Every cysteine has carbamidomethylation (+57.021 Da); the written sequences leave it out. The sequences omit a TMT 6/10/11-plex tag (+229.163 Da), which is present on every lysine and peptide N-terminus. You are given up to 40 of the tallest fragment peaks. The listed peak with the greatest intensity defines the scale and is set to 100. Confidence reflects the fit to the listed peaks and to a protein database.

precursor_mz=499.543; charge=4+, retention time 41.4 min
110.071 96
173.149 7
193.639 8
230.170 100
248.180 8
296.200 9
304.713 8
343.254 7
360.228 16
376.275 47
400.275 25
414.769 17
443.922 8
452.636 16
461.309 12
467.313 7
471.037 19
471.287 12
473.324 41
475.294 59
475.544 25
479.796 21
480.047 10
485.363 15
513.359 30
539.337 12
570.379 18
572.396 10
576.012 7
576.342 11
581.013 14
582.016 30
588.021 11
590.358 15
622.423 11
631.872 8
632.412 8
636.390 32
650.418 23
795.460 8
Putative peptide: IGIHHKNS[+79.9663]PPK
Probability correct: 99%
Next best: none
Modified residues: phosphorylation on S8; Elemental formula: C79[13C]12H151N21[15N]3O23P; Intensity explained: 50%; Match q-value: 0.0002; Protein match: Angiogenic factor with G patch and FHA domains 1 (AGGF1, Q8N302); Protein positions: 322-332; Taxon: Homo sapiens; Precursor neutral mass: 1994.143 Da
Ions assigned:
m/z 376.275: y1
m/z 473.324: y2
m/z 570.379: y3
m/z 343.254: b1
m/z 400.275: b2
m/z 513.359: b3
m/z 650.418: b4
m/z 632.412: b4-H2O
m/z 485.363: a3
m/z 622.423: a4
m/z 110.071: imm. H
m/z 230.170: whole tag

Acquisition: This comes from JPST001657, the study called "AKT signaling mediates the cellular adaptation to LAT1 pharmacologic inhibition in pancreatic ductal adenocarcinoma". The biological material was derived from Homo sapiens. Proteins were proteolysed with trypsin. The experiment used Q Exactive as its mass spectrometer.